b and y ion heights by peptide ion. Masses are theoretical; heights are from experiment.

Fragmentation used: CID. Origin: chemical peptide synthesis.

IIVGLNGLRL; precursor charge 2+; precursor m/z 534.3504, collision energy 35
227.175	0.37 b2
288.203	0.10 y2
326.244	0.10 b3
383.265	0.07 b4
401.287	0.03 y3
421.266	0.60 y8(2+)
458.309	0.17 y4
468.803	0.57 b9(2+)
477.808	0.10 y9(2+)
496.349	0.27 b5
572.352	0.23 y5
610.392	0.07 b6
685.436	0.13 y6
742.457	0.47 y7
780.498	0.07 b8
841.525	1.00 y8

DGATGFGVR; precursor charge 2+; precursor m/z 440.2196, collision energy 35
173.056	0.23 b2
175.119	0.07 y1
244.093	0.41 b3
274.187	0.05 y2
318.677	0.06 y6(2+)
331.209	0.34 y3
345.140	0.46 b4
354.195	0.11 y7(2+)
382.706	0.01 y8(2+)
402.162	0.08 b5
478.277	0.22 y4
535.299	0.89 y5
549.230	0.13 b6
606.252	0.03 b7
636.346	1.00 y6
705.320	0.07 b8
707.383	0.07 y7

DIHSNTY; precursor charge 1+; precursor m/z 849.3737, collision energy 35
366.177	0.40 b3
397.172	0.01 y3
453.209	0.29 b4
567.252	0.38 b5
621.263	0.68 y5
668.300	1.00 b6
734.347	0.38 y6

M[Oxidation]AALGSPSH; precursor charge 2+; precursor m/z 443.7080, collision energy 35
156.077	0.06 y1
219.080	0.45 b2
243.109	0.02 y2
290.117	0.61 b3
340.162	0.16 y3
403.201	0.61 b4
427.194	0.16 y4
460.222	0.06 b5
484.215	1.00 y5
547.254	0.05 b6
597.299	0.71 y6
644.307	0.01 b7
668.336	0.33 y7
731.339	0.02 b8
739.373	0.03 y8